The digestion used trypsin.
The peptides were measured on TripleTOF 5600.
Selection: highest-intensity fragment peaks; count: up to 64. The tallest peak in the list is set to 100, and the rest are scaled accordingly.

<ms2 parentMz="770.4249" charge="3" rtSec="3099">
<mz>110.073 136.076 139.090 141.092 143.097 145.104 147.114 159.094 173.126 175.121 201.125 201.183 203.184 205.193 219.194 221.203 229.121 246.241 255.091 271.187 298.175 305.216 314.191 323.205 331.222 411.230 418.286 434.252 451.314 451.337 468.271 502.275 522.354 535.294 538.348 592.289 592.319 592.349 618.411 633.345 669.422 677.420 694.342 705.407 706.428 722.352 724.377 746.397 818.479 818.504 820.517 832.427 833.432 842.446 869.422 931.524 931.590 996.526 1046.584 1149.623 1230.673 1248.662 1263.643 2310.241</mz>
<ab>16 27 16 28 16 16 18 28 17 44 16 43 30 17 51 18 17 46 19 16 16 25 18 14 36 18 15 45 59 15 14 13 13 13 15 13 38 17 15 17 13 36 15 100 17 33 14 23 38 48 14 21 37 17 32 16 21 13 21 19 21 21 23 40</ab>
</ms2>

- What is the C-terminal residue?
  That is arginine (R).

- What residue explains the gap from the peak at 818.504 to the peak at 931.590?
  The peaks are 113.086 apart, matching leucine or isoleucine (L/I) with residue mass 113.084.

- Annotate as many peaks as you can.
  * 175.121 = y_1 +R
* 331.222 = y_2 +R
* 502.275 = y_4 +GN
* 746.397 = y_13^2
* 434.252 = b_1 +[iTRAQ8plex]-E
* 535.294 = b_2 +T
* 592.319 = b_3 +G
* 705.407 = b_4 +L
* 818.504 = b_5 +L
* 931.590 = b_6 +L
* 1046.584 = b_7 +D
* 1248.662 = b_9 +DS
* 314.191 = y_2-NH3
* 832.427 = y_7-NH3
* 931.524 = y_8-NH3
* 1230.673 = b_9-H2O

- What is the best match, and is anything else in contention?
  * [iTRAQ8plex]-ETGLLLDDSLVSLFGNRR | firm, 99%

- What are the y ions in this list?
  y1, y2, y4 and y13.